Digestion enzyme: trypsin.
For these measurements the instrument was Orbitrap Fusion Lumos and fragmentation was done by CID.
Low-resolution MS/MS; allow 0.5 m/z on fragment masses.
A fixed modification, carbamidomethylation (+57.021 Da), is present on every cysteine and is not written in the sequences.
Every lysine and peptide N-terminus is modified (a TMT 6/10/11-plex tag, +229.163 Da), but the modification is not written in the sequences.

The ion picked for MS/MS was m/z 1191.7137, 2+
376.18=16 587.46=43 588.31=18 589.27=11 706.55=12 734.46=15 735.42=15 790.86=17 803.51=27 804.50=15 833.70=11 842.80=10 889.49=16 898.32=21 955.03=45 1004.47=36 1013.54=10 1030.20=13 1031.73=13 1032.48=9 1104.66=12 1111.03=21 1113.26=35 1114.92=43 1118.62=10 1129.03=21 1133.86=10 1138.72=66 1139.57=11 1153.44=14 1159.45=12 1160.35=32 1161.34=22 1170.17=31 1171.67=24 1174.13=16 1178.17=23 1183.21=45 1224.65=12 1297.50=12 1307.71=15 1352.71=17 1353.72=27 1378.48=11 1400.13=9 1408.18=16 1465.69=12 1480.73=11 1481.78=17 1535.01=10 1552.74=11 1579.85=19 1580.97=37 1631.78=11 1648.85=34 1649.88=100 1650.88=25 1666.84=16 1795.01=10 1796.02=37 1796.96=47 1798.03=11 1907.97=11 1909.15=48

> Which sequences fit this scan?
KFPSGTFEQVSQLVK
Estimated probability: 99%

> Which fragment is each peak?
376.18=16[y(1)+] 587.46=43[b(1)+] 588.31=18[?] 589.27=11[?] 706.55=12[a(2)+] 734.46=15[b(2)+] 735.42=15[?] 790.86=17[?] 803.51=27[y(5)+ or a(3)+] 804.50=15[?] 833.70=11[?] 842.80=10[?] 889.49=16[?] 898.32=21[?] 955.03=45[b(13)++] 1004.47=36[?] 1013.54=10[y(7)-NH3+] 1030.20=13[?] 1031.73=13[?] 1032.48=9[?] 1104.66=12[?] 1111.03=21[?] 1113.26=35[?] 1114.92=43[?] 1118.62=10[?] 1129.03=21[?] 1133.86=10[?] 1138.72=66[?] 1139.57=11[?] 1153.44=14[?] 1159.45=12[?] 1160.35=32[?] 1161.34=22[?] 1170.17=31[?] 1171.67=24[?] 1174.13=16[?] 1178.17=23[?] 1183.21=45[?] 1224.65=12[?] 1297.50=12[?] 1307.71=15[?] 1352.71=17[b(8)+] 1353.72=27[?] 1378.48=11[?] 1400.13=9[?] 1408.18=16[?] 1465.69=12[?] 1480.73=11[b(9)+] 1481.78=17[?] 1535.01=10[?] 1552.74=11[?] 1579.85=19[b(10)+] 1580.97=37[?] 1631.78=11[y(13)-NH3+] 1648.85=34[y(13)+] 1649.88=100[b(11)-NH3+] 1650.88=25[b(11)-NH3+ isotope] 1666.84=16[b(11)+] 1795.01=10[b(12)+] 1796.02=37[y(14)+] 1796.96=47[y(14)+ isotope] 1798.03=11[?] 1907.97=11[b(13)+] 1909.15=48[?]

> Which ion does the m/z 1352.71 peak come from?
mz=1352.71; ion=b(8)+; description=the first 8 residues (KFPSGTFE), charge 1+